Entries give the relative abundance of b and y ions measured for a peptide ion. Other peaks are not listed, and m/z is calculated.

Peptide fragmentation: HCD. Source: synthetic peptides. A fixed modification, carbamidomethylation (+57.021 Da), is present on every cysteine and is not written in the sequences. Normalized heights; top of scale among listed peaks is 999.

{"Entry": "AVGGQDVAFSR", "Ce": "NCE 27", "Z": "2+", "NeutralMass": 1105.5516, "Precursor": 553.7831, "peakList": [[936.453, 999, "y9"], [171.113, 407, "b2"], [480.257, 400, "y4"], [694.352, 271, "y6"], [579.325, 179, "y5"], [409.219, 152, "y3"], [879.432, 110, "y8"], [262.151, 102, "y2"], [518.265, 102, "y10 2+"], [822.410, 80, "y7"], [228.134, 73, "b3"], [468.730, 53, "y9 2+"], [528.241, 46, "b6"], [411.709, 44, "y7 2+"], [285.156, 33, "b4"], [175.119, 31, "y1"], [413.214, 25, "b5"], [627.310, 16, "b7"], [440.220, 8, "y8 2+"], [1035.522, 7, "y10"], [698.347, 6, "b8"], [845.415, 2, "b9"], [290.166, 1, "y5 2+"]]}

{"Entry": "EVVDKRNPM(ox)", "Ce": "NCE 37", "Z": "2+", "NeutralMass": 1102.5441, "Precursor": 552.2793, "peakList": [[776.372, 999, "y6"], [229.118, 634, "b2"], [661.345, 564, "y5"], [875.440, 528, "y7"], [166.053, 519, "y1"], [388.690, 447, "y6 2+"]]}

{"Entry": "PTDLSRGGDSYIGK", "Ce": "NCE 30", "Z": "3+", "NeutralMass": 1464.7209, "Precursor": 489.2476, "peakList": [[684.841, 999, "y13 2+"], [634.318, 525, "y12 2+"], [204.134, 328, "y2"], [576.804, 174, "y11 2+"], [147.113, 161, "y1"], [199.108, 94, "b2"], [317.218, 80, "y3"], [1149.517, 72, "b11"], [567.314, 66, "y5"], [493.731, 57, "b10 2+"], [520.262, 55, "y10 2+"], [450.215, 49, "b9 2+"], [314.135, 44, "b3"], [986.454, 39, "b10"], [575.262, 32, "b11 2+"], [796.384, 17, "y8"], [899.422, 13, "b9"], [335.680, 11, "b6 2+"], [427.219, 10, "b4"]]}